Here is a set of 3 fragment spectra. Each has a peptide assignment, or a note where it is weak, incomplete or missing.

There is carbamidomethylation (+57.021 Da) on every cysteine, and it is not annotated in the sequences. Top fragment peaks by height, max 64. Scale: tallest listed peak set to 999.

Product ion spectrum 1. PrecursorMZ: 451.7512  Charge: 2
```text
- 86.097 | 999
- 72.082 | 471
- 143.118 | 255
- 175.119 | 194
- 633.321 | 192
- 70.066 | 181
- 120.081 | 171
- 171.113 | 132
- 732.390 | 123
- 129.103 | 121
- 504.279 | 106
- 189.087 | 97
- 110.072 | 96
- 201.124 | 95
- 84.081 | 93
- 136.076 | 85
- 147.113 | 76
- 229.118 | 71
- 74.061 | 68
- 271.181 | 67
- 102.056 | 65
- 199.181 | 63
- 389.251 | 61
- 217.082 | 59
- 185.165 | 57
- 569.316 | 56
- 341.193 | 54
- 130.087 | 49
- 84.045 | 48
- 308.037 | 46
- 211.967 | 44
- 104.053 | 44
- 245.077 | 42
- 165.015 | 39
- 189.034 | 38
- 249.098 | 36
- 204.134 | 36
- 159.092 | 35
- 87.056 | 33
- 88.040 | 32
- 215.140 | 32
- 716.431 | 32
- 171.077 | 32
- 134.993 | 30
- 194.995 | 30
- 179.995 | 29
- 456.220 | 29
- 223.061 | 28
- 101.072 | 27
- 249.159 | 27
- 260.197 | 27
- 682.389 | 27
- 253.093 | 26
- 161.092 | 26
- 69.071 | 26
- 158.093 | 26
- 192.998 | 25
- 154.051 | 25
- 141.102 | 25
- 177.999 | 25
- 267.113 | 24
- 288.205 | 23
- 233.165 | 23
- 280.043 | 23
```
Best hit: GLVEDTLR
Posterior probability: 99%
Close rivals: n/a
Precursor mass error: +1.1 ppm
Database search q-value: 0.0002
Marked peaks:
72.08 immonium V
74.06 immonium T
84.05 immonium E-H2O
86.10 immonium L/I
88.04 immonium D
102.06 immonium E
143.12 a2
158.09 y1-NH3
171.11 b2
175.12 y1
189.09 int(DT-CO)
201.12 int(VE-CO)
215.14 int(TL)
217.08 int(DT)
229.12 int(VE)
245.08 int(ED)
288.21 y2
389.25 y3
504.28 y4
633.32 y5
732.39 y6

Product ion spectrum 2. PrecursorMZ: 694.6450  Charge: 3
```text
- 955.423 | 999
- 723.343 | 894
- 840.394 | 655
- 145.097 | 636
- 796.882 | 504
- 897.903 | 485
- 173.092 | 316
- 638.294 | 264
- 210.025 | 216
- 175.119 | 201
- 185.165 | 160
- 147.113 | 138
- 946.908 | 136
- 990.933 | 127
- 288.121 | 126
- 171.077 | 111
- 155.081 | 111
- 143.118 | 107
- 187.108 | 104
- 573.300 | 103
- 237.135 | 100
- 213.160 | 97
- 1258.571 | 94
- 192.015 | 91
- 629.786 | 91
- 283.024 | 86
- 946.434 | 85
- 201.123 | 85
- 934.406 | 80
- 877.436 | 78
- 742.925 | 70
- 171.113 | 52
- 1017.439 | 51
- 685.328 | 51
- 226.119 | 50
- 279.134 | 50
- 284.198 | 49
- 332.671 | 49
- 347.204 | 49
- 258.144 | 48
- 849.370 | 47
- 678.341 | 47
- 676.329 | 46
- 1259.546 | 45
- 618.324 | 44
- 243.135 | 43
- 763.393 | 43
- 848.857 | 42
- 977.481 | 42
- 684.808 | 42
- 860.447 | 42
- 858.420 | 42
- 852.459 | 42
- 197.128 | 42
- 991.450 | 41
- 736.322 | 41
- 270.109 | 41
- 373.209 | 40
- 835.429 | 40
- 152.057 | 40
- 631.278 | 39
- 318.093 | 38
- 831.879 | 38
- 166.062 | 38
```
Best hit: TADDSFGICQEERPETAR
Posterior probability: 99%
Close rivals: n/a
Precursor mass error: +0.6 ppm
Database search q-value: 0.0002
Marked peaks:
143.12 int(GI-CO)
145.10 a2
155.08 b2-H2O
171.11 int(GI)
173.09 b2
175.12 y1
270.11 b3-H2O
288.12 b3
318.09 int(DDS)
347.20 y3
573.30 y5
629.79 y10-NH3^2
638.29 y10^2
723.34 y12^2
796.88 y13^2
831.88 y14-NH3^2
840.39 y14^2
897.90 y15^2
946.91 y16-NH3^2
955.42 y16^2
990.93 y17^2

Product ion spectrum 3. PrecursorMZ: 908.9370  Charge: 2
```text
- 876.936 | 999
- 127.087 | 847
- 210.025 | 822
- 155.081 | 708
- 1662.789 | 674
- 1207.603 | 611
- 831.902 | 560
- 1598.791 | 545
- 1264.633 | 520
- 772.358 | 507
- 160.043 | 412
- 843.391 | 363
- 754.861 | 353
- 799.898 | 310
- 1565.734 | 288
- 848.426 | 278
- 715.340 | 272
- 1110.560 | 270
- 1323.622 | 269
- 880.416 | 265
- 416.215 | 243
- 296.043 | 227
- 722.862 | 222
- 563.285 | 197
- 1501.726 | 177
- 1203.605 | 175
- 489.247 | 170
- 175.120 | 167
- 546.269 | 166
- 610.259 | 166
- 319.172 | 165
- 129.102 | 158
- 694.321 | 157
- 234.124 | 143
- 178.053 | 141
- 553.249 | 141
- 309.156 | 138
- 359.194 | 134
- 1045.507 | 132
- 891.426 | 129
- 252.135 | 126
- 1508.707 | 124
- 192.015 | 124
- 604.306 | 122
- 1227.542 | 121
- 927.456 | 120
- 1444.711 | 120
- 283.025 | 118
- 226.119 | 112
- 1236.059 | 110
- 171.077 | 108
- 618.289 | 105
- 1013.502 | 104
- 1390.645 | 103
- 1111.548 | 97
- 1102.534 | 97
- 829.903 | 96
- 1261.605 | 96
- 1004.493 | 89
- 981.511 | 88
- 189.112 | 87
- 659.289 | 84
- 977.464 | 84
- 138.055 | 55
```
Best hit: unknown

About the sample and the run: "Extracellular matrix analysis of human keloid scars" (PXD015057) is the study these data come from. Organism(s): Homo sapiens. Sample details: material: dermis (de-epithelialized skin); extract: 0.5 M sodium chloride (loosely bound ECM fraction). The digestion used trypsin. Spectra from Q Exactive.